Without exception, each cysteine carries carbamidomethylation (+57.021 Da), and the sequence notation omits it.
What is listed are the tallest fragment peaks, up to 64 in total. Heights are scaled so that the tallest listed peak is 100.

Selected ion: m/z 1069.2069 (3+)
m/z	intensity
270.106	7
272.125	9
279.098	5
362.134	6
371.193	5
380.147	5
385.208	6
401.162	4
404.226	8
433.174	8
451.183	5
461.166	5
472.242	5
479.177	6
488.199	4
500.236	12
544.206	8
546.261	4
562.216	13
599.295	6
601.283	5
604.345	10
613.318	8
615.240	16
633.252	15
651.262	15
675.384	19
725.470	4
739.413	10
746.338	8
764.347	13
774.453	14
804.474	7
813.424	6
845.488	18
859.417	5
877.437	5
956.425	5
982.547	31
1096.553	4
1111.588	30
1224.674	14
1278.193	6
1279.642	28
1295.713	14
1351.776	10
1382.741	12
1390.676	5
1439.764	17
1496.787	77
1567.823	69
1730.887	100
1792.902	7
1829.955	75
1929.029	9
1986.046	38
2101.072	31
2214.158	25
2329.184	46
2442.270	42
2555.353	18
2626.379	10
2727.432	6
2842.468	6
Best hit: EAYDTALLDLDGVVYAGGSAIEHAVASLGTAR, 0.99
Modified residues: none
Monoisotopic mass: 3204.5939 Da
Share of listed intensity explained: 83%
Bonds covered: 25 of 31
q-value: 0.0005
Order not shown by the fragments: E1-Y3, S27-L28, G29-R32
Ion assignments:
270.106	7	none
272.125	9	internal-DGV
279.098	5	internal-YD
362.134	6	internal-YDT-H2O
371.193	5	internal-DGVV
380.147	5	internal-YDT
385.208	6	internal-LDGV
401.162	4	none
404.226	8	y4
433.174	8	none
451.183	5	a4
461.166	5	b4-H2O
472.242	5	none
479.177	6	b4
488.199	4	none
500.236	12	none
544.206	8	none
546.261	4	none
562.216	13	b5-H2O
599.295	6	none
601.283	5	none
604.345	10	y6
613.318	8	none
615.240	16	none
633.252	15	b6-H2O
651.262	15	b6
675.384	19	y7
725.470	4	none
739.413	10	none
746.338	8	b7-H2O
764.347	13	b7
774.453	14	y8
804.474	7	none
813.424	6	none
845.488	18	y9
859.417	5	b8-H2O
877.437	5	b8
956.425	5	none
982.547	31	y10
1096.553	4	none
1111.588	30	y11
1224.674	14	y12
1278.193	6	none
1279.642	28	none
1295.713	14	y13
1351.776	10	none
1382.741	12	y14
1390.676	5	none
1439.764	17	y15
1496.787	77	y16
1567.823	69	y17
1730.887	100	y18
1792.902	7	none
1829.955	75	y19
1929.029	9	y20
1986.046	38	y21
2101.072	31	y22
2214.158	25	y23
2329.184	46	y24
2442.270	42	y25
2555.353	18	y26
2626.379	10	y27
2727.432	6	y28
2842.468	6	y29

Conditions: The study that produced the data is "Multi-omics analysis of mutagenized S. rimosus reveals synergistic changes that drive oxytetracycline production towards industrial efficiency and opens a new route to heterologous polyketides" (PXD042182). Sample from Streptomyces rimosus subsp. rimosus. The sample: material: cells. Peptides were generated by digestion with trypsin. Acquisition was done on Q Exactive HF. Peaks come from MaxQuant's processed lists, in which most multiply charged fragments are given as 1+.